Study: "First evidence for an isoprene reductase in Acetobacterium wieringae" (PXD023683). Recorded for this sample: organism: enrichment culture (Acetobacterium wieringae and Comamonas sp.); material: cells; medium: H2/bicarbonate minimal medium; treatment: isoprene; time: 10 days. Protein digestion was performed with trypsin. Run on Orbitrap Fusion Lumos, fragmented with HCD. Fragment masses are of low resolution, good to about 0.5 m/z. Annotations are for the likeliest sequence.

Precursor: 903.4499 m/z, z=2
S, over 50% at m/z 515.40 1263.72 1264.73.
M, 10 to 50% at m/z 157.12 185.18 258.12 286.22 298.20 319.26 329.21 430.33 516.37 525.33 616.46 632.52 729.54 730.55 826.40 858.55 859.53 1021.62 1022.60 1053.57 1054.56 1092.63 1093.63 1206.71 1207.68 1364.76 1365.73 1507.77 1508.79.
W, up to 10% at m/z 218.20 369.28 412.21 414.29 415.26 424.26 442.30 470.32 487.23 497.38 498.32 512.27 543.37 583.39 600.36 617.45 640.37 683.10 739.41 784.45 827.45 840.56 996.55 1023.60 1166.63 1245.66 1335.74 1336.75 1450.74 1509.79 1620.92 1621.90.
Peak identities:
258.12,b3
329.21,b4
414.29,a5
442.30,b5
470.32,y9++
515.40,a6
525.33,y5 or b6-H2O
543.37,b6
632.52,y13++
683.10,y14++
739.41,y15++
826.40,y8
827.45,y8 isotope
996.55,y10
1053.57,y11
1054.56,y11 isotope
1166.63,y12 or b13
1245.66,y13-H2O
1263.72,y13
1264.73,y13 isotope
1364.76,y14
1365.73,y14 isotope
Hits:
1. GEAALTPLGGIGEDTGGYK (confidence 99%)
Mods: none
Formula: C78H124N20O29
Monoisotopic mass: 1804.8843 Da
Precursor error: +0.5 ppm
Backbone bonds with an ion: 8 of 18
Precursor neutral mass: 1804.885 Da
Residues whose order the peaks leave open: G1-A3, P7-L8, G12-K19